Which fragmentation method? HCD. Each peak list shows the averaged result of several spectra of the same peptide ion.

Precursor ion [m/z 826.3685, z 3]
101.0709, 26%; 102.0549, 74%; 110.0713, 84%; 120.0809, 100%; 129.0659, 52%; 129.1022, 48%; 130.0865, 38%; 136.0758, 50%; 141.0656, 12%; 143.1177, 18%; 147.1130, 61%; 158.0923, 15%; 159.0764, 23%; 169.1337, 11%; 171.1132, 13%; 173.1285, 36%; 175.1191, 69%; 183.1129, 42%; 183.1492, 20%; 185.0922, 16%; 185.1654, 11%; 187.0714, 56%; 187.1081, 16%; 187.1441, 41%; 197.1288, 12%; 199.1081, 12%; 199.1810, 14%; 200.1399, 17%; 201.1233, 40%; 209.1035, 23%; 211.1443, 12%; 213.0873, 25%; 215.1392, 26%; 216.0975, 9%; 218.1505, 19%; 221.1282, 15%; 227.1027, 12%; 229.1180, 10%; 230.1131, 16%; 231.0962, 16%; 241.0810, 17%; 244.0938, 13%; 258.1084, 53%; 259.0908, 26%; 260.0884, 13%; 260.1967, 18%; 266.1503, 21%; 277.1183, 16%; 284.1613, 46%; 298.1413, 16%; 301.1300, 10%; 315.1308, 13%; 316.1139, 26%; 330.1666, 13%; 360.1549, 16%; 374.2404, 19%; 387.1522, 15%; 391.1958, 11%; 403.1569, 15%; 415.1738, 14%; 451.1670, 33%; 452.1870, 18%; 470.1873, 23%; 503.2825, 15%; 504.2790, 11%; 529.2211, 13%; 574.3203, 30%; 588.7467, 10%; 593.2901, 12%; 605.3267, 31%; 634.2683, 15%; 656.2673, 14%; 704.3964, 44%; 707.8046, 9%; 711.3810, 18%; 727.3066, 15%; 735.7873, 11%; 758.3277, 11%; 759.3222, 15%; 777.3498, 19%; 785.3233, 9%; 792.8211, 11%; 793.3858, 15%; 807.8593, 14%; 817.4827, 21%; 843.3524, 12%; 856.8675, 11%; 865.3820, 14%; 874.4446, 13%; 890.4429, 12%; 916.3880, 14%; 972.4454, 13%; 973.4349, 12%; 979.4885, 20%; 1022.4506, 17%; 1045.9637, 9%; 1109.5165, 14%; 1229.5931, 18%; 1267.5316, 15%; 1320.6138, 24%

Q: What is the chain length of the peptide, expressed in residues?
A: Residues: 21.

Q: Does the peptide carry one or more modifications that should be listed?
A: Yes (a potassium ion in place of a proton on D8).

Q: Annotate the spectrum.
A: y1 +K at 147.11, y2 +L at 260.20, y3 +N at 374.24, y4 +E at 503.28, y5 +A at 574.32, y6 +H at 711.38, y7 +Y at 874.44, y10 +PEE at 1229.59, y14 2+ at 865.38, y16 2+ +TI at 972.45, b2 +AG at 129.07, b3 +E at 258.11, b4 +E at 387.15, y1-H2O at 129.10, y1-NH3 at 130.09, y14-NH3 2+ at 856.87, a2 at 101.07, a3 at 230.11, int. AEN at 315.13, int. GEE at 316.11, int. HAEN at 452.19, int. PEEYH at 656.27, int. PEEYHA at 727.31, Imm-E at 102.05, Imm-H at 110.07, Imm-F at 120.08, Imm-Y at 136.08

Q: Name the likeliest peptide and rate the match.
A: AGEEFTIDVTFPEEYHAENLK plus a potassium ion in place of a proton (+37.956 Da), site not determined
Match confidence: high